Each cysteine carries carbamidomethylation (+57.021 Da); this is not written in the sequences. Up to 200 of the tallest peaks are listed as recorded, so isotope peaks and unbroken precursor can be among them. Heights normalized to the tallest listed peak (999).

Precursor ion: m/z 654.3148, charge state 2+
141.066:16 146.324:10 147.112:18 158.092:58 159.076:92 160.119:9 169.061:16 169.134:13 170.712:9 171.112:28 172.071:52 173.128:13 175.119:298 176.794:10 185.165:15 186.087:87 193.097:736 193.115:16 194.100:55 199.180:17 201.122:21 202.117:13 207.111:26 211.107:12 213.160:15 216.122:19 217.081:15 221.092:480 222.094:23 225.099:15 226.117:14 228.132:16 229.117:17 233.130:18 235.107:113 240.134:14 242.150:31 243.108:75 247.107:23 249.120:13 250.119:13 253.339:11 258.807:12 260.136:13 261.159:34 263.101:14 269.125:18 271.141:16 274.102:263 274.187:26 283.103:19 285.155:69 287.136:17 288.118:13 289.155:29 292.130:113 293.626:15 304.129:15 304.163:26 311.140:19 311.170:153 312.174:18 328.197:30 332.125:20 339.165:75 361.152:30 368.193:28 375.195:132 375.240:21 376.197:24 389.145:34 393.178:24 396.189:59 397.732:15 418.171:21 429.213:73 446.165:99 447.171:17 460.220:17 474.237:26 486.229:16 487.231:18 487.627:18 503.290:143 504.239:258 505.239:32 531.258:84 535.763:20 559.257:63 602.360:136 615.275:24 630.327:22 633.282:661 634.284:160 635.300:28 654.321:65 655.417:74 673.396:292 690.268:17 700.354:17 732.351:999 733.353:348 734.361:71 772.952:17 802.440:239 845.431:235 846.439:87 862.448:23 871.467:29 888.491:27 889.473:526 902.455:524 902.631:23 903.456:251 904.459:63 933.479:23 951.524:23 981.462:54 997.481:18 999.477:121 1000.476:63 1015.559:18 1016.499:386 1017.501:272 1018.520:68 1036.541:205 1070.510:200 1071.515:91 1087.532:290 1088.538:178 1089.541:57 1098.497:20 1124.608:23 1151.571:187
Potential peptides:
1. GYANGLVEEAER, probability 0.99
Modifications: none; Chemical formula: C55H86N16O21; Calculated monoisotopic mass: 1306.6153 Da; Precursor mass error: -0.2 ppm; Explained intensity: 66%; Bonds covered: 10 of 11
Matched peaks: y1-NH3 158.092, GL internal 171.112, NG internal 172.071, y1 175.119, LV-CO internal 185.165, AN internal 186.087, a2 193.097, a2 isotope 194.100, VE-CO internal 201.122, YA-CO internal 207.111, VE-H2O internal 211.107, LV internal 213.160, b2 221.092, b2 isotope 222.094, VE internal 229.117, YA internal 235.107, ANG internal 243.108, NGL internal 285.155, y2-NH3 287.136, b3 292.130, y2 304.163, y3 375.195, y3 isotope 376.197, b4-NH3 389.145, b5-NH3 446.165, b5-NH3 isotope 447.171, y4-H2O 486.229, y4 504.239, y4 isotope 505.239, y10-NH3++ 535.763, y5-H2O 615.275, y5 633.282, y5 isotope 634.284, y6 732.351, y6 isotope 733.353, y6 2nd isotope 734.361, y7 845.431, y7 isotope 846.439, y8 902.455, y8 isotope 903.456, y8 2nd isotope 904.459, y9-NH3 999.477, y9-NH3 isotope 1000.476, y9 1016.499, y9 isotope 1017.501, y10-NH3 1070.510, y10-NH3 isotope 1071.515, y10 1087.532, y10 isotope 1088.538, y10 2nd isotope 1089.541

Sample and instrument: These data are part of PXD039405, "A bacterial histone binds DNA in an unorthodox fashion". Recorded for this sample: organism: Bdellovibrio bacteriovorus; material: cells; extract: whole cell extract; method: Q Exactive, HCD, 120 min gradient. Peptides were generated by digestion with trypsin. Note that fragmentation was by HCD.